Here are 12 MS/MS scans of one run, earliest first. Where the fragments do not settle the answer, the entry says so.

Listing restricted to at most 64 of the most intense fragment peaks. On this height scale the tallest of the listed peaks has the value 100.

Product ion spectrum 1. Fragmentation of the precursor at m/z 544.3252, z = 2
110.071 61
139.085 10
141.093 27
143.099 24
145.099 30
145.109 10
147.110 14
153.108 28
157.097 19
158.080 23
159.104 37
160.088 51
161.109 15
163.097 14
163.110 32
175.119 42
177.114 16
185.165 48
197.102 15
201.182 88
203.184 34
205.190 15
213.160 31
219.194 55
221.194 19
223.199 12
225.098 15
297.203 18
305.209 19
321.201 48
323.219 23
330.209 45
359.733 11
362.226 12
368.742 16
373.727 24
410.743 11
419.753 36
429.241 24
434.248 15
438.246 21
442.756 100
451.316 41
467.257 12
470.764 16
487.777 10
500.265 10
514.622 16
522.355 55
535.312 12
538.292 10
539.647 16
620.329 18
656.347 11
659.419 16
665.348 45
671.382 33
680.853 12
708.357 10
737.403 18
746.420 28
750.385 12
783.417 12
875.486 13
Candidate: LVESHAK(itraq8)
Certainty: 0.99
Identified fragments:
- immonium H, 110.071
- a(2), 185.165
- b(2), 213.160
- y(4)^2+, 373.727
- b(4), 429.241
- y(5)^2+, 438.246
- y(1), 451.316
- y(6)^2+, 487.777
- y(2), 522.355
- p-18^2+, 535.312
- y(3), 659.419
- y(5), 875.486

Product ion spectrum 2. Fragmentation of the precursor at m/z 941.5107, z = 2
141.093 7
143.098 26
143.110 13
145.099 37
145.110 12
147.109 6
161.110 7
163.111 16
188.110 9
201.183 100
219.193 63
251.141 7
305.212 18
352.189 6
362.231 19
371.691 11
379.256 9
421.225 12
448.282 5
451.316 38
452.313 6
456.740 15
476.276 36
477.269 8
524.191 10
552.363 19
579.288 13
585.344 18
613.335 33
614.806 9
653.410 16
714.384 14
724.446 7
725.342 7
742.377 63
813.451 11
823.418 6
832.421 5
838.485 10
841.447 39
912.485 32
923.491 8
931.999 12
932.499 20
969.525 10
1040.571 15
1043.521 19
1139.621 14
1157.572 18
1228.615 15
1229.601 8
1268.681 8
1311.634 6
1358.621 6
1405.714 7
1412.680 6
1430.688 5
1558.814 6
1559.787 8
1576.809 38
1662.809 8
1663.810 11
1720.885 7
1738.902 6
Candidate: (itraq8)-GNHEVAMNATTK(itraq8) via the M+1 peak
Certainty: 0.99
Identified fragments:
- cleaved tag, 305.212
- b(1), 362.231
- a(2), 448.282
- y(1), 451.316
- b(6)^2+, 456.740
- b(2), 476.276
- y(2), 552.363
- b(8)^2+, 579.288
- a(3), 585.344
- b(3), 613.335
- b(9)^2+, 614.806
- y(3), 653.410
- a(4), 714.384
- y(4), 724.446
- b(4)-17, 725.342
- b(4), 742.377
- a(5), 813.451
- y(5), 838.485
- b(5), 841.447
- b(6), 912.485
- p-18^2+, 931.999
- p-17^2+, 932.499
- y(6), 969.525
- y(7), 1040.571
- b(7), 1043.521
- y(8), 1139.621
- b(8), 1157.572
- b(9), 1228.615
- y(9), 1268.681
- b(10)-18, 1311.634
- y(10), 1405.714
- b(11)-18, 1412.680
- b(11), 1430.688

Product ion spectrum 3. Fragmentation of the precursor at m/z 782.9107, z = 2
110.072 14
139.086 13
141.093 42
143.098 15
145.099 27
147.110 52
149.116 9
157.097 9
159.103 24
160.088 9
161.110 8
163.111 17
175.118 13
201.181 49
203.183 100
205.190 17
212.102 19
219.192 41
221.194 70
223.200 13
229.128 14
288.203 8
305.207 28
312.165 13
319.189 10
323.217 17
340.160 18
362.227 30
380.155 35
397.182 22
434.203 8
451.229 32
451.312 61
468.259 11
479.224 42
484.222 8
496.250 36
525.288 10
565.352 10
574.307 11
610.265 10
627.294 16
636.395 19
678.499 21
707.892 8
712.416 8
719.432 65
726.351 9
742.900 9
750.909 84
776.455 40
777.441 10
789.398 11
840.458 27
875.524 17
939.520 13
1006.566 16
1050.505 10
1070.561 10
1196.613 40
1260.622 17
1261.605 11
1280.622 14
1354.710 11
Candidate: unidentified

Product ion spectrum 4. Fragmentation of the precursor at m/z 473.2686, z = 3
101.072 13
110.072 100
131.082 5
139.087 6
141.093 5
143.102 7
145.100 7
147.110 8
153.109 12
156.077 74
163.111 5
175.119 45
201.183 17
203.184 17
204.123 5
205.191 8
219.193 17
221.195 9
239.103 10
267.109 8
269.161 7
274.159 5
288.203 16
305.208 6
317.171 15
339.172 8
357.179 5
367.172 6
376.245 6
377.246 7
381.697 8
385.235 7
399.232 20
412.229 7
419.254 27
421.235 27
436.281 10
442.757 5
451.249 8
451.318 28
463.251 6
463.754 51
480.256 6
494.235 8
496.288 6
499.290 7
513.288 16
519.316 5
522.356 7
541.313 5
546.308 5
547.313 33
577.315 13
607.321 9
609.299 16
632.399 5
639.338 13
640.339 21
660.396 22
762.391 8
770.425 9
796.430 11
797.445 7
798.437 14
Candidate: TGAHIEISSAK(itraq8)
Certainty: 0.75
Identified fragments:
- immonium H, 110.072
- a(2), 131.082
- b(4), 367.172
- y(1), 451.318
- b(5), 480.256
- y(2), 522.356
- b(6), 609.299

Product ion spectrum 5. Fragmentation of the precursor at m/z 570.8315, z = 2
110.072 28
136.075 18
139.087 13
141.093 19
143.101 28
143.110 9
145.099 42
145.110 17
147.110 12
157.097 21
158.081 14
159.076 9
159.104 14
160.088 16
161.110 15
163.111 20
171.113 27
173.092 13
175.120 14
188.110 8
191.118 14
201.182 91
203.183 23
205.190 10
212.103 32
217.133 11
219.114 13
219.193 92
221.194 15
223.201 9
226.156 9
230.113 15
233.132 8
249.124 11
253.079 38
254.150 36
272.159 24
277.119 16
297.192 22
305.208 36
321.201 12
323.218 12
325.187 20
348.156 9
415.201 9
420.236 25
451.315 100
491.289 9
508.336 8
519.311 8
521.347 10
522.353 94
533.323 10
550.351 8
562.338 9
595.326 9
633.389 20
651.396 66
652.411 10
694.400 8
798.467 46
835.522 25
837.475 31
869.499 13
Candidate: IGTAFEAK(itraq8)
Certainty: 0.99
Identified fragments:
- b(2), 171.113
- int(GTA-18), 212.103
- int(GTA), 230.113
- b(3)-18, 254.150
- b(3), 272.159
- b(4)-18, 325.187
- int(AFE), 348.156
- y(1), 451.315
- y(2), 522.353
- y(3)-18, 633.389
- y(3), 651.396
- y(4), 798.467
- y(5), 869.499

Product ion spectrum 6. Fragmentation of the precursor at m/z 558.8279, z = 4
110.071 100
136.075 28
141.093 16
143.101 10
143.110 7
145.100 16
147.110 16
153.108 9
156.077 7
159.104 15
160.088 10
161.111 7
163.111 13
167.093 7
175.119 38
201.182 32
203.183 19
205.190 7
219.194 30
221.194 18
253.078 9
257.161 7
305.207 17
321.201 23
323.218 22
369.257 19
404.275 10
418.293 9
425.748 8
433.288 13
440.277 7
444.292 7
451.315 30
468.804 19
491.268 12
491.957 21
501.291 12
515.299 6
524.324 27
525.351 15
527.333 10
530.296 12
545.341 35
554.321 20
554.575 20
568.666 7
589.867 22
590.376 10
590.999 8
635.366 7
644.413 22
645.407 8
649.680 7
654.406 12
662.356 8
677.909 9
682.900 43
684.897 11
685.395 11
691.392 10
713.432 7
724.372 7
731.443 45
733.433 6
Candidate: (itraq8)-K(itraq8)QALEEGHSVTAVVR
Certainty: 0.99
Identified fragments:
- immonium H, 110.071
- y(1), 175.119
- y(2)-17, 257.161
- b(1)^2+, 369.257
- y(8)-18^2+, 425.748
- b(2)^2+, 433.288
- y(4), 444.292
- b(3)^2+, 468.804
- b(8)^3+, 501.291
- b(4)^2+, 525.351
- y(5)-18, 527.333
- b(9)^3+, 530.296
- y(5), 545.341
- p-18^4+, 554.321
- p-17^4+, 554.575
- b(5)^2+, 589.867
- y(6), 644.413
- b(7)^2+, 682.900
- y(7)-18, 713.432
- y(7), 731.443

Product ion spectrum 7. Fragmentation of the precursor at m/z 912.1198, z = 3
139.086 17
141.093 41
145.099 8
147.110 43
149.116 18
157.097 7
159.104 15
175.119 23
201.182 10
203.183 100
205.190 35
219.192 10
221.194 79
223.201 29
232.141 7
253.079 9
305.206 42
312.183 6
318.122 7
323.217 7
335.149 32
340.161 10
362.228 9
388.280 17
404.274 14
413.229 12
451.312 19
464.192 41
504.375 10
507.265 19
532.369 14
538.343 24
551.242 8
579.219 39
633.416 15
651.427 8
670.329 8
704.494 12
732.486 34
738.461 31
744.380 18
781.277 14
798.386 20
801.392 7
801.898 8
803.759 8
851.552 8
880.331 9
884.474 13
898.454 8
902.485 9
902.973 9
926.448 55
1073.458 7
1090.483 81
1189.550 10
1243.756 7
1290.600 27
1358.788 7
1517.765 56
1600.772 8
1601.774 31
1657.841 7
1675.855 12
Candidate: (itraq8)-SDYQQPGGQTNENC(cam)ISLSK(itraq8)
Certainty: 0.99
Identified fragments:
- y(1), 451.312
- b(2), 507.265
- y(2), 538.343
- y(3)-18, 633.416
- y(3), 651.427
- b(3), 670.329
- y(4), 738.461
- b(4), 798.386
- y(5), 851.552
- a(5), 898.454
- b(5), 926.448

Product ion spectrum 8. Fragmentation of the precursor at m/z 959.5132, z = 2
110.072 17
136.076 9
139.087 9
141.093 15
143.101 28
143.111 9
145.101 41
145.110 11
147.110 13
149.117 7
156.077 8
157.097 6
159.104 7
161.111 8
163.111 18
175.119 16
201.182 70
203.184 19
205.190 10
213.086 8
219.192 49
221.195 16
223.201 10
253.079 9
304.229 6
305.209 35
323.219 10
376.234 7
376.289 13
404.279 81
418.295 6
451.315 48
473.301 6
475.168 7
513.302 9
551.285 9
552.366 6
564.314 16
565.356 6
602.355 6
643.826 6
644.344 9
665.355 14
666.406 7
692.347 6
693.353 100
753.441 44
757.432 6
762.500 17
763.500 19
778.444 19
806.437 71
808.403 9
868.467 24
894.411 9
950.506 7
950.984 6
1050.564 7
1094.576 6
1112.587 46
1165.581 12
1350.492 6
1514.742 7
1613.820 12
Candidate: (itraq8)-VC(cam)EIPFN(deam)STNK(itraq8)
Certainty: 0.99
Identified fragments:
- cleaved tag, 305.209
- a(1), 376.289
- b(1), 404.279
- y(1), 451.315
- b(2), 564.314
- y(2), 565.356
- a(3), 665.355
- y(3), 666.406
- b(3), 693.353
- y(4), 753.441
- a(4), 778.444
- b(4), 806.437
- y(5), 868.467
- p-18^2+, 950.506
- p-17^2+, 950.984
- b(6), 1050.564
- y(7)-18, 1094.576
- y(7), 1112.587
- b(7), 1165.581
- y(10), 1514.742

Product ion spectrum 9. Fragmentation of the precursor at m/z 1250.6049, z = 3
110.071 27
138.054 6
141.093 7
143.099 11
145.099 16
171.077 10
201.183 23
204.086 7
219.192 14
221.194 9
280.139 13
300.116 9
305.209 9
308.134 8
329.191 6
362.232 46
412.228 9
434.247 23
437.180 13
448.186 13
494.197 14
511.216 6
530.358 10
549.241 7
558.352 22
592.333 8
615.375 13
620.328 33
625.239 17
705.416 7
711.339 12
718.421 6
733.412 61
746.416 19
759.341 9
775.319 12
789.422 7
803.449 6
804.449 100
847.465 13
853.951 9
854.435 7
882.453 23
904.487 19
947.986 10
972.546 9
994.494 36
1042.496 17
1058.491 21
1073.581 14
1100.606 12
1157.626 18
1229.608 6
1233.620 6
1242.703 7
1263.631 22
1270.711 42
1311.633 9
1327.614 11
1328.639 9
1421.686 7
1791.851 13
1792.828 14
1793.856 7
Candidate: none found

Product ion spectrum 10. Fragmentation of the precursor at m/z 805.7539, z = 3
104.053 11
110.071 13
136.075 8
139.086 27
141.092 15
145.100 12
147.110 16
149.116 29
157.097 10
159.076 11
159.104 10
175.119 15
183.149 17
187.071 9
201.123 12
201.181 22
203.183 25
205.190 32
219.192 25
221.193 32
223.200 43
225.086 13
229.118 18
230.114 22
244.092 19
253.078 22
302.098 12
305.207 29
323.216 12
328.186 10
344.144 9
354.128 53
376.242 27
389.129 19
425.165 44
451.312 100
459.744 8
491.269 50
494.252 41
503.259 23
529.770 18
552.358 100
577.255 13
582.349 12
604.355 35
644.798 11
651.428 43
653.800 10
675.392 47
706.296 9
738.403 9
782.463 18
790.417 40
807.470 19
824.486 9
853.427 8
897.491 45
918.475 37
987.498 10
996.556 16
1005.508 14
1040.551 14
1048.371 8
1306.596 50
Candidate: (itraq8)-ADIADQSADDLVDMVTK(itraq8)
Certainty: 0.99
Identified fragments:
- immonium M, 104.053
- int(SA), 159.076
- int(AD), 187.071
- int(VT), 201.123
- int(DI), 229.118
- int(DQ), 244.092
- int(ADD), 302.098
- int(DLV), 328.186
- int(DDL), 344.144
- b(1), 376.242
- int(SADD), 389.129
- y(1), 451.312
- b(2), 491.269
- y(2), 552.358
- b(3), 604.355
- y(3), 651.428
- b(4), 675.392
- y(4), 782.463
- b(5), 790.417
- y(5), 897.491
- b(6), 918.475
- b(7)-18, 987.498
- y(6), 996.556
- b(7), 1005.508
- b(10), 1306.596

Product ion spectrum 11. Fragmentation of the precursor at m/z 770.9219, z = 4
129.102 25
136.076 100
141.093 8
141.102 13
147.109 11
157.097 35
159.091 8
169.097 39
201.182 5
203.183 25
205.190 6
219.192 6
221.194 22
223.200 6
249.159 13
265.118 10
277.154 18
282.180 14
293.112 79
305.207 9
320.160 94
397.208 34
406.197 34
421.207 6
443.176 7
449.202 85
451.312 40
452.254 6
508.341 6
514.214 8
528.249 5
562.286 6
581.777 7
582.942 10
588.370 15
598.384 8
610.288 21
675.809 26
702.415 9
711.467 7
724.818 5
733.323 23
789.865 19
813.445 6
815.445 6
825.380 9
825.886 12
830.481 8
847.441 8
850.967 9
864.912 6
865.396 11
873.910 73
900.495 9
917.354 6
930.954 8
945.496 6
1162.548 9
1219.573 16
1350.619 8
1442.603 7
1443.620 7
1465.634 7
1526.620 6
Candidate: (itraq8)-DVAGEAILSITNVEEQLPDSSK(itraq8)R via the M+1 peak
Certainty: 0.35
Other possibilities: (itraq8)-DVAGEAILSITN(deam)VEEQLPDSSK(itraq8)R, probability 0.05
Either deamidation, or the instrument picked a heavier isotope.
Identified fragments under the best match:
- b(6), 847.441

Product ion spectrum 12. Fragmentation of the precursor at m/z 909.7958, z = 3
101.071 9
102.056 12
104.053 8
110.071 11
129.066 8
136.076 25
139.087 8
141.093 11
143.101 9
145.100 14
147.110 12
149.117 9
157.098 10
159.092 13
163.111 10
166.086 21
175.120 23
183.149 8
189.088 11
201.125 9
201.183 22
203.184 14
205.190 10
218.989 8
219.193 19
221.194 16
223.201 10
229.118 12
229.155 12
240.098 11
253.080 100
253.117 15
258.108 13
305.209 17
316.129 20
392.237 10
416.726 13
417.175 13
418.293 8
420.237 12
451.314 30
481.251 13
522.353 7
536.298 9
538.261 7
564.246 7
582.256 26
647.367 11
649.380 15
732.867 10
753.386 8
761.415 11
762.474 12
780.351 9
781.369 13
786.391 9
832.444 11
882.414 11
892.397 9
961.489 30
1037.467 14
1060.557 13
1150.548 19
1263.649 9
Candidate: (itraq8)-N(deam)NINAEVEQFILEQNQTFDR
Certainty: 0.95
Identified fragments:
- immonium Q, 101.071
- immonium E, 102.056
- y(1), 175.120
- a(1), 392.237
- b(1), 420.237
- y(4), 538.261
- b(3), 647.367
- b(4), 761.415
- y(6), 780.351
- b(5), 832.444
- b(6), 961.489
- y(8), 1037.467
- b(7), 1060.557
- y(9), 1150.548
- y(10), 1263.649

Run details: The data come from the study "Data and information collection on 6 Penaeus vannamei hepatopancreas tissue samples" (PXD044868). Species: Penaeus vannamei. Digestion protease: trypsin. Instrument | Q Exactive HF.